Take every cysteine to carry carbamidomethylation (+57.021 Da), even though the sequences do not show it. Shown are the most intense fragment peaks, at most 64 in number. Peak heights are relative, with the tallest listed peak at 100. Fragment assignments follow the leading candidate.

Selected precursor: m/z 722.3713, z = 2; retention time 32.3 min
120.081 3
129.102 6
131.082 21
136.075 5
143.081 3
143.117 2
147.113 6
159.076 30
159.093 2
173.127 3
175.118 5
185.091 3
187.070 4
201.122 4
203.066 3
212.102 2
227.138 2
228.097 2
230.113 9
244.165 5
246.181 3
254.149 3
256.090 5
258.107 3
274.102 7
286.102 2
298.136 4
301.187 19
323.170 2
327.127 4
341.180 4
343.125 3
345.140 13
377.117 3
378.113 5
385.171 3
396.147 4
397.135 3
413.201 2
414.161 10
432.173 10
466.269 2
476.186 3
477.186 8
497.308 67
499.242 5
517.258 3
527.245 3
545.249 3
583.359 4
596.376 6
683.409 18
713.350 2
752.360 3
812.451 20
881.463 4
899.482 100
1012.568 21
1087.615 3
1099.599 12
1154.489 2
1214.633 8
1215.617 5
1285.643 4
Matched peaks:
129.102: y1-H2O
131.082: a2
143.081: internal AA
147.113: y1
159.076: b2
173.127: internal SI-CO
187.070: internal AD
201.122: internal SI
203.066: internal DS
212.102: b3-H2O
227.138: y2-NH3
230.113: b3
244.165: y2
254.149: internal PVG
256.090: internal ADS-H2O
258.107: internal AAD
274.102: internal ADS
301.187: y3
327.127: b4-H2O
345.140: b4
413.201: internal ESVP
414.161: b5-H2O
432.173: b5
497.308: y5
527.245: b6-H2O
596.376: y6
683.409: y7
812.451: y8
899.482: y9
1012.568: y10
1099.599: y11
1214.633: y12
Peptide candidates:
- SAADSISESVPVGPK	99%
Mods: none
Molecular formula: C61H102N16O24
Theoretical neutral mass: 1442.7253 Da
Error: +1.9 ppm
Bonds covered: 12 of 14
From protein: Ubiquitin carboxyl-terminal hydrolase 5 (USP5, P45974)
Location: 779-793
Protein's organism: Homo sapiens

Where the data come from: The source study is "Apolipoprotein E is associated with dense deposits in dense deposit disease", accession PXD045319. Taxon: Homo sapiens. Experimental condition: material: laser-microdissected glomeruli (FFPE kidney biopsy). The protein sample was treated with trypsin for digestion.